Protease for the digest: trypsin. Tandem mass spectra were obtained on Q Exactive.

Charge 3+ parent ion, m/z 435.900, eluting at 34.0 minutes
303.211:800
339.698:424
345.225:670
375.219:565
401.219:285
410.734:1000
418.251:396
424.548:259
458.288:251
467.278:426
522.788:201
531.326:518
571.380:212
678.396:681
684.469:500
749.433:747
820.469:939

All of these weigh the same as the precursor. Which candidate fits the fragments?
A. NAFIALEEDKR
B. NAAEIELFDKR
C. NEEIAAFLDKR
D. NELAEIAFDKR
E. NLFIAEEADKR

Option C. The b and y ion matches total 1 for A, 3 for B, 9 for C, 3 for D and 1 for E.

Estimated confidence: 0.99
Fragment assignments: 303.21 y2; 339.70 y5++; 375.22 y6++; 401.22 y3-NH3; 410.73 y7++; 467.28 y8++; 522.79 y9-H2O++; 531.33 y4; 678.40 y5; 749.43 y6; 820.47 y7